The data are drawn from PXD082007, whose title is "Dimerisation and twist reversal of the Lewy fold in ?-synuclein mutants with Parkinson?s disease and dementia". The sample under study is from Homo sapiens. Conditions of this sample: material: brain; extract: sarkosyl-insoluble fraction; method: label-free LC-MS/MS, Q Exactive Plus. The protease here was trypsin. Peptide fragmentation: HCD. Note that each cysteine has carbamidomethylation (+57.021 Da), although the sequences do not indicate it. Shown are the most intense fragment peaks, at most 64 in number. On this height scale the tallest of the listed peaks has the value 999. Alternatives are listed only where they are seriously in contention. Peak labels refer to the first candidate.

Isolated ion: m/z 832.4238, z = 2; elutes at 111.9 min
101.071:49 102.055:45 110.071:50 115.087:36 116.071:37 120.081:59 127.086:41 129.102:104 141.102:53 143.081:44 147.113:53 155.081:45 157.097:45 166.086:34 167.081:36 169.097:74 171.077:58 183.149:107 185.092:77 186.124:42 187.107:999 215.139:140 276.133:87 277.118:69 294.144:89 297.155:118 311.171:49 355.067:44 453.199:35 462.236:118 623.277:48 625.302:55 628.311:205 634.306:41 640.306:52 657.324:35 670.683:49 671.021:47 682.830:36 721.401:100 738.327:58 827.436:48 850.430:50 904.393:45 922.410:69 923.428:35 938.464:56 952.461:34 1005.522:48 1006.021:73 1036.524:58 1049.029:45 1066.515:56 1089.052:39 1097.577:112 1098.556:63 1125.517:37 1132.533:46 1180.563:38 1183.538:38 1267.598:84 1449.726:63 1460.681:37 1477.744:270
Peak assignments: 101.07 = imm Q | 102.06 = imm E | 169.10 = y(2)-18 | 187.11 = y(2) | 311.17 = internal PNV | 625.30 = b(11)-18^2 | 628.31 = b(5) | 634.31 = b(11)^2 | 682.83 = b(12)^2 | 938.46 = b(8) | 1036.52 = y(10) | 1066.52 = b(9) | 1180.56 = b(10) | 1267.60 = b(11) | 1460.68 = b(13)-17 | 1477.74 = b(13)
Peptide call: KECPIPNVQNSPIPA
Probability: 0.99
Other contenders: none
Theoretical neutral mass: 1662.8399 Da
Error: -4.1 ppm
Matched intensity: 43%
Backbone bonds with an ion: 7 of 14
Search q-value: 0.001
Precursor neutral mass: 1662.833 Da
Peptide ends: one end was not made by the enzyme